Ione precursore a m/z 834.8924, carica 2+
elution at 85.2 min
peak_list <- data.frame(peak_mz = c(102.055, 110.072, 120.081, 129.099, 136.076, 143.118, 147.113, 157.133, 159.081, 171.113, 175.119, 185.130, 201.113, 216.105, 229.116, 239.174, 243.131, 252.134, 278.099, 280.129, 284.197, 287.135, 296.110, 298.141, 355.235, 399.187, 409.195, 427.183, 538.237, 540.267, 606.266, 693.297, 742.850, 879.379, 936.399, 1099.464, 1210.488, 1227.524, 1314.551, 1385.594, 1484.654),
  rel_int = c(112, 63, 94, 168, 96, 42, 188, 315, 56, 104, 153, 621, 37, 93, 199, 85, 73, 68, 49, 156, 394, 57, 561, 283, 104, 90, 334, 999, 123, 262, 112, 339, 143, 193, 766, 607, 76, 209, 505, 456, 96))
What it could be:
1. ALVASQYGWSGNMER	0.99
PTMs: none
Share of listed intensity explained: 57%
Backbone bonds with an ion: 10 of 14
Precursor neutral mass: 1667.770 Da
Specificity: one end was not made by the enzyme
Fragment ions:
imm(E)	102.055
imm(Y)	136.076
int(VA-CO)	143.118
a2	157.133
int(VA)	171.113
y1	175.119
b2	185.130
b3	284.197
y2-NH3	287.135
b4	355.235
y5	606.266
y6	693.297
y7	879.379
y8	936.399
y9	1099.464
y10-NH3	1210.488
y10	1227.524
y11	1314.551
y12	1385.594
y13	1484.654

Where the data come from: Sample source (organism): Gallus gallus. The digest was prepared with trypsin. The measurements were made on Q Exactive.